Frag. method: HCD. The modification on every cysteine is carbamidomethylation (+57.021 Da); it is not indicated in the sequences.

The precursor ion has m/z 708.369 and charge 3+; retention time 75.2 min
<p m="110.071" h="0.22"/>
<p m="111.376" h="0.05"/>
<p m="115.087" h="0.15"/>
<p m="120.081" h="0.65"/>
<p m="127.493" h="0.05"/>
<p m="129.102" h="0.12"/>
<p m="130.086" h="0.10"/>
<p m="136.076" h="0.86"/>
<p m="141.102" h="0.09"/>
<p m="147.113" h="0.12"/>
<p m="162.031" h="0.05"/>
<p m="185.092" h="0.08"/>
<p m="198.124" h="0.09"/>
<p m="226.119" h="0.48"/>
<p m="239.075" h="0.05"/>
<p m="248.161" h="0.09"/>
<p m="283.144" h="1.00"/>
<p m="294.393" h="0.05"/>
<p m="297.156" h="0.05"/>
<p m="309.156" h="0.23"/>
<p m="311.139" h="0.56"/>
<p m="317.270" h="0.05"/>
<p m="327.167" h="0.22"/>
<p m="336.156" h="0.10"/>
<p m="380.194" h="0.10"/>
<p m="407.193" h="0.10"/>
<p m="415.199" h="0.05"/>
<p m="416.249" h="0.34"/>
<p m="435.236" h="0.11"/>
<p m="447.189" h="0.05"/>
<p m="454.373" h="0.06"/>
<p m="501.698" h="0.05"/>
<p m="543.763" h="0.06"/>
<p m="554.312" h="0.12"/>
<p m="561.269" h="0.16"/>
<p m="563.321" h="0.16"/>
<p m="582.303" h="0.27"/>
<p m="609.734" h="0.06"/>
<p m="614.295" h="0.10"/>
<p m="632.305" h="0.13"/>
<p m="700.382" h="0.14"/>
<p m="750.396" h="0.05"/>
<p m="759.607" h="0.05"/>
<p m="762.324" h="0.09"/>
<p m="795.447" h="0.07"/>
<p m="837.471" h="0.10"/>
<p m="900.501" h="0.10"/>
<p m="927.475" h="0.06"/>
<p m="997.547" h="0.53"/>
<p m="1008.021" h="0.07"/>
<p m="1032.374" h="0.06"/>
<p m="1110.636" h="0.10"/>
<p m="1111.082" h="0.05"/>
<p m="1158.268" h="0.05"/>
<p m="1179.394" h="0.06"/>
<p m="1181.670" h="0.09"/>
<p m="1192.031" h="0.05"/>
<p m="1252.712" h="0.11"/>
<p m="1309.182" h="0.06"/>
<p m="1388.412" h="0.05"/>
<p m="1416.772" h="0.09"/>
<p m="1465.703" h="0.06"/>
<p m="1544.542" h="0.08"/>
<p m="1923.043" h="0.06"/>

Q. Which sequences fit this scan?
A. FYAPQTYAAIPSLHFPATK - 99%

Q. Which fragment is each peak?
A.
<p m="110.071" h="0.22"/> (imm(H))
<p m="111.376" h="0.05"/> (?)
<p m="115.087" h="0.15"/> (?)
<p m="120.081" h="0.65"/> (imm(F))
<p m="127.493" h="0.05"/> (?)
<p m="129.102" h="0.12"/> (y1-H2O)
<p m="130.086" h="0.10"/> (y1-NH3)
<p m="136.076" h="0.86"/> (imm(Y))
<p m="141.102" h="0.09"/> (?)
<p m="147.113" h="0.12"/> (y1)
<p m="162.031" h="0.05"/> (?)
<p m="185.092" h="0.08"/> (PS internal)
<p m="198.124" h="0.09"/> (PQ-CO internal)
<p m="226.119" h="0.48"/> (PQ internal)
<p m="239.075" h="0.05"/> (?)
<p m="248.161" h="0.09"/> (y2)
<p m="283.144" h="1.00"/> (a2)
<p m="294.393" h="0.05"/> (?)
<p m="297.156" h="0.05"/> (APQ internal)
<p m="309.156" h="0.23"/> (PQT-H2O internal)
<p m="311.139" h="0.56"/> (b2)
<p m="317.270" h="0.05"/> (?)
<p m="327.167" h="0.22"/> (PQT internal)
<p m="336.156" h="0.10"/> (TYA internal)
<p m="380.194" h="0.10"/> (?)
<p m="407.193" h="0.10"/> (TYAA internal)
<p m="415.199" h="0.05"/> (?)
<p m="416.249" h="0.34"/> (y4)
<p m="435.236" h="0.11"/> (PSLH internal)
<p m="447.189" h="0.05"/> (?)
<p m="454.373" h="0.06"/> (?)
<p m="501.698" h="0.05"/> (?)
<p m="543.763" h="0.06"/> (?)
<p m="554.312" h="0.12"/> (?)
<p m="561.269" h="0.16"/> (PQTYA internal)
<p m="563.321" h="0.16"/> (y5)
<p m="582.303" h="0.27"/> (PSLHF internal)
<p m="609.734" h="0.06"/> (?)
<p m="614.295" h="0.10"/> (?)
<p m="632.305" h="0.13"/> (PQTYAA internal)
<p m="700.382" h="0.14"/> (y6)
<p m="750.396" h="0.05"/> (y14-NH3^2)
<p m="759.607" h="0.05"/> (?)
<p m="762.324" h="0.09"/> (?)
<p m="795.447" h="0.07"/> (y7-H2O)
<p m="837.471" h="0.10"/> (?)
<p m="900.501" h="0.10"/> (y8)
<p m="927.475" h="0.06"/> (?)
<p m="997.547" h="0.53"/> (y9)
<p m="1008.021" h="0.07"/> (?)
<p m="1032.374" h="0.06"/> (?)
<p m="1110.636" h="0.10"/> (y10)
<p m="1111.082" h="0.05"/> (?)
<p m="1158.268" h="0.05"/> (?)
<p m="1179.394" h="0.06"/> (?)
<p m="1181.670" h="0.09"/> (y11)
<p m="1192.031" h="0.05"/> (?)
<p m="1252.712" h="0.11"/> (y12)
<p m="1309.182" h="0.06"/> (?)
<p m="1388.412" h="0.05"/> (?)
<p m="1416.772" h="0.09"/> (?)
<p m="1465.703" h="0.06"/> (?)
<p m="1544.542" h="0.08"/> (?)
<p m="1923.043" h="0.06"/> (?)